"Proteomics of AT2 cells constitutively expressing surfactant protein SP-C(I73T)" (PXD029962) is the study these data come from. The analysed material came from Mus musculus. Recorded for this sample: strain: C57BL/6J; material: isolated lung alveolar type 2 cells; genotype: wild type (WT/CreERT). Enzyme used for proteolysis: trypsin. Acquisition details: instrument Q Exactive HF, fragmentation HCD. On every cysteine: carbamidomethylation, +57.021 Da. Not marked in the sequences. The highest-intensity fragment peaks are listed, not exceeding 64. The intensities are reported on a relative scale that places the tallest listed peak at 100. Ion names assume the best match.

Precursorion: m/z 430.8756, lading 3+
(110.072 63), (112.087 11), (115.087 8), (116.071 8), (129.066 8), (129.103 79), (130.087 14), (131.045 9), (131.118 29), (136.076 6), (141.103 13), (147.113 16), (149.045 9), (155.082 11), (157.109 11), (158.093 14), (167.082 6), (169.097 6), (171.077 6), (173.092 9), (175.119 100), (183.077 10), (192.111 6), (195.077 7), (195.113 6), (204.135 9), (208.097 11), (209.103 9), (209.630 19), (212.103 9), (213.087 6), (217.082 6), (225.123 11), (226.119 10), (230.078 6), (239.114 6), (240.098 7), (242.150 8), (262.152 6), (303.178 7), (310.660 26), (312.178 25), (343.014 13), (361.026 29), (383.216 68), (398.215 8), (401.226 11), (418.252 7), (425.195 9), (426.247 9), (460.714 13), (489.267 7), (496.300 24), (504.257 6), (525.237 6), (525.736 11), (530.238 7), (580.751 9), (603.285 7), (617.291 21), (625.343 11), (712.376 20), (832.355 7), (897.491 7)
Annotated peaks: 175.119: y_1 | 418.252: y_3 | 209.630: y_3++ | 310.660: y_5++ | 425.195: y_8++ | 460.714: y_9++ | 525.237: y_10++ | 242.150: b_2 | 157.109: y_1-H2O | 158.093: y_1-NH3 | 401.226: y_3-NH3 | 603.285: y_5-NH3 | 832.355: y_8-NH3 | 580.751: y_11-NH3++ | 225.123: b_2-NH3 | 230.078: int GGD | 112.087: imm. R-NH3
Proposed peptide: LQEAGGDSDSRR (99%)
Chemical formula: C49H83N19O22
Theoretical neutral mass: 1289.5960 Da
Precursor error: +6.9 ppm
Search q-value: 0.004
Source protein: Nephrocystin-4 (Nphp4, P59240)
Taxon: Mus musculus
Observed mass: 1289.605 Da
Stretches of unproven order: L1-Q2, G5-D7, S8-D9, S10-R11